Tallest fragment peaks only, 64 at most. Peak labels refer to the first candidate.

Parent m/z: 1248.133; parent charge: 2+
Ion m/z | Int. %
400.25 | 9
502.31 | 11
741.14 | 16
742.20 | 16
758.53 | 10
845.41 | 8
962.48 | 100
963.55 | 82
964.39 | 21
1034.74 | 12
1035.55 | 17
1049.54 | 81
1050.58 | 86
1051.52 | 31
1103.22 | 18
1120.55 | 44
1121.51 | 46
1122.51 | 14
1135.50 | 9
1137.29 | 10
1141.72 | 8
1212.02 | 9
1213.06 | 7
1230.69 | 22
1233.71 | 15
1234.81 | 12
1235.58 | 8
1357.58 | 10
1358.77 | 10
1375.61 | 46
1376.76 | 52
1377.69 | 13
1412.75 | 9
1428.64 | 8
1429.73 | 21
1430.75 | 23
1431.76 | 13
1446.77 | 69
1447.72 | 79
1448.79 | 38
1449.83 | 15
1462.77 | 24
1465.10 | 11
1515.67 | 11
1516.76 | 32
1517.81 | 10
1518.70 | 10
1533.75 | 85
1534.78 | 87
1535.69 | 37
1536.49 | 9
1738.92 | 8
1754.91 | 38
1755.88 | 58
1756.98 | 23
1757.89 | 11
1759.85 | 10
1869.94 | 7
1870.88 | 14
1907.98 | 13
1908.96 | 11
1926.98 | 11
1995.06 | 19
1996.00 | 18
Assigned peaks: y5 at 502.31 | y9 at 962.48 | y10 +S at 1049.54 | y11 +A at 1120.55 | y12 +I at 1233.71 | y17 at 1754.91 | y18 +D at 1869.94 | b4 at 400.25 | b13 at 1375.61 | b14 +A at 1446.77 | b15 +S at 1533.75 | b17 +PE at 1759.85 | b14-H2O at 1428.64 | b14-NH3 at 1429.73 | b15-H2O at 1515.67 | b15-NH3 at 1516.76 | a11 at 1121.51 | y12 13C at 1234.81 | b14-NH3 13C at 1430.75 | b15-NH3 13C at 1517.81 | b15 13C at 1534.78
Plausible peptides:
  ANLTPEDPPVDLIASPEFSPLSSV (high, 90%)
Formula: C112H175N25O39
Share of listed intensity explained: 46%
Bond coverage: 9 of 23
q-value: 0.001
Species: Ceratopteris richardii
Measured neutral mass: 2494.251 Da
Order taken from the database: A1-T4, P5-E6, P8-L12, P16-E17, F18-S19, P20-V24

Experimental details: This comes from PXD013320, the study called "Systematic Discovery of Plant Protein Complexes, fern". Organism(s): Ceratopteris richardii. Conditions of this sample: run type: fraction series; material: frond extract; extract: native extract, size exclusion chromatography. enzyme=trypsin. Data were collected on Orbitrap Fusion. The fragment scans are low resolution (about ±0.5 m/z).